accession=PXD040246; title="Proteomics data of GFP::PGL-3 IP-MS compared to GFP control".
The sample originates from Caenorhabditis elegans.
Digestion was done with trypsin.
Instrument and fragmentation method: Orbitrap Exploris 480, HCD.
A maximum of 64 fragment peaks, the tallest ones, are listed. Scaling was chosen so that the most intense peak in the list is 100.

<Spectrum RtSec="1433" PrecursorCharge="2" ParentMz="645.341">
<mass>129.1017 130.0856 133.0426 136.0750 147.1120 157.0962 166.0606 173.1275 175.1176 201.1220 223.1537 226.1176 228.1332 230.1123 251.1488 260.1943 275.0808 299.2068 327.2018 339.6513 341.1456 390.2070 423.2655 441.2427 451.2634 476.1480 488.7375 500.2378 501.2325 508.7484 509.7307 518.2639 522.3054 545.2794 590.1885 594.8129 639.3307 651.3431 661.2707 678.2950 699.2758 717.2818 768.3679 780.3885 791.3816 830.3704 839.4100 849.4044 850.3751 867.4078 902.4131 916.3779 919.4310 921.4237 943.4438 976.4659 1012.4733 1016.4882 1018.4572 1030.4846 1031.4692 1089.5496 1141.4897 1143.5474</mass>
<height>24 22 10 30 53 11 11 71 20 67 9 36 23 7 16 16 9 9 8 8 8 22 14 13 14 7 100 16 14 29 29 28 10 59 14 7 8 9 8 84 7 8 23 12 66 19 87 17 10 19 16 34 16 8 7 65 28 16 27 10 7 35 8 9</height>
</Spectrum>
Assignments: 147.11 [y1 +K] | 260.19 [y2 +I] | 639.33 [y5 +ESY] | 768.37 [y6 +E] | 839.41 [y7 +A] | 976.47 [y8 +H] | 488.74 [y8^2+] | 1089.55 [y9 +I] | 545.28 [y9^2+] | 594.81 [y10^2+ +V] | 201.12 [b2 +TV] | 451.26 [b4 +IH] | 522.31 [b5 +A] | 651.34 [b6 +E] | 780.39 [b7 +E] | 867.41 [b8 +S] | 1030.48 [b9 +Y] | 129.10 [y1-H2O] | 130.09 [y1-NH3] | 849.40 [b8-H2O] | 1012.47 [b9-H2O] | 173.13 [a2] | 423.27 [a4] | 223.15 [int IH-CO] | 251.15 [int IH] | 136.08 [imm(Y)]
Candidates, best first:
#1 TVIHAEESYIK 99%
Formula: C58H92N14O19 | Monoisotopic mass: 1288.6663 Da | Backbone bonds with an ion: 10 of 10 | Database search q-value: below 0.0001 | Species: Caenorhabditis elegans | Neutral mass: 1288.667 Da | Order not shown by the fragments: none